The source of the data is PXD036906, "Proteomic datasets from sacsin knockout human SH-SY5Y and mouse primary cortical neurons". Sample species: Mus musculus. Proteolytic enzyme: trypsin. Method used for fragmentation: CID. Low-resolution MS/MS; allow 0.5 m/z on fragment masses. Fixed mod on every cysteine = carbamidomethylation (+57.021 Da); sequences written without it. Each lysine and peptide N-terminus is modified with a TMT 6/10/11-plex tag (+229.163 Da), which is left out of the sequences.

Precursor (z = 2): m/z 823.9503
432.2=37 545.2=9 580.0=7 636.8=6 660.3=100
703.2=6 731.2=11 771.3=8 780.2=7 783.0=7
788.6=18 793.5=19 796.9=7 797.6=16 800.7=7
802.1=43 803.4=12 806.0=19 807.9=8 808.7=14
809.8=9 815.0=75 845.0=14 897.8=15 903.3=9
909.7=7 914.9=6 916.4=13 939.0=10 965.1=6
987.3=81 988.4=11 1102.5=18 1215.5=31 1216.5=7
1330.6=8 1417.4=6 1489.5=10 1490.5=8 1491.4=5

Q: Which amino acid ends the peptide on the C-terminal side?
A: Arginine, i.e. R.

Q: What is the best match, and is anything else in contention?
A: SDLDAATQQLLSR (prob. 99%)

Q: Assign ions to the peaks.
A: 432.2 is b2 | 545.2 is b3 | 660.3 is b4 | 703.2 is a5 | 731.2 is b5 | 802.1 is b6 | 815.0 is parent-H2O²⁺ | 903.3 is b7 | 916.4 is y8 | 987.3 is y9 | 988.4 is y9 13C | 1102.5 is y10 | 1215.5 is y11 | 1216.5 is y11 13C | 1330.6 is y12

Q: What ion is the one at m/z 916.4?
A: The ion at m/z 916.4 is y8, corresponding to the last 8 residues (ATQQLLSR), charge 1+.

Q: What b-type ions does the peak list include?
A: b2, b3, b4, b5, b6 and b7.